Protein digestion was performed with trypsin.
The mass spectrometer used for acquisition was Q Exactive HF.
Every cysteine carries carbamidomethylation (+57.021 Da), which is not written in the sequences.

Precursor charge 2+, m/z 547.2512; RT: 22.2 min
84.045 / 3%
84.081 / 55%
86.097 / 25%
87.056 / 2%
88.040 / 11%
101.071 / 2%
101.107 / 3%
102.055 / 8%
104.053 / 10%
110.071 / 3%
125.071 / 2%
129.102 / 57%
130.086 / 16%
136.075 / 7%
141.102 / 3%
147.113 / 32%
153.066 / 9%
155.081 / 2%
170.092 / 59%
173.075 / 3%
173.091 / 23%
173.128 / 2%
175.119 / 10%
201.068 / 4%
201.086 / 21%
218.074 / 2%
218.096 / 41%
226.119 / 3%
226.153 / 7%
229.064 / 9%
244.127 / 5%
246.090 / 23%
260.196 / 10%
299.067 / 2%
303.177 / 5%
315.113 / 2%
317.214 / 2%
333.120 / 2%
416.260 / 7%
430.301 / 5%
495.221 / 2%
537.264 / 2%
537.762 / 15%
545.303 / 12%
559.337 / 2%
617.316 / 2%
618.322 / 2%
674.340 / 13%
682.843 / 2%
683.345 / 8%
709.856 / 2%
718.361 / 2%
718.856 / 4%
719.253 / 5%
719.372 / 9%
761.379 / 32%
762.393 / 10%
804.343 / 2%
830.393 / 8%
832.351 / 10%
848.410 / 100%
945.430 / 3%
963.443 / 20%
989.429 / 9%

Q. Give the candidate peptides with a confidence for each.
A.
- NMSSEELQR [0.99]

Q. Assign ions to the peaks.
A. 175.12 -> y1, 303.18 -> y2, 416.26 -> y3, 545.30 -> y4, 674.34 -> y5, 761.38 -> y6, 848.41 -> y7, 246.09 -> b2, 333.12 -> b3, 830.39 -> y7-H2O, 229.06 -> b2-NH3, 315.11 -> b3-H2O, 87.06 -> a1, 218.10 -> a2, 84.05 -> imm. E-H2O, 86.10 -> imm. L/I, 101.07 -> imm. Q, 102.06 -> imm. E, 104.05 -> imm. M
Probable co-eluting peptide: KDECEGLLK [z=2] - 147.11 -> y1, 244.13 -> b2, 260.20 -> y2, 430.30 -> y4, 719.37 -> y6, 832.35 -> b7, 945.43 -> b8, 963.44 -> y8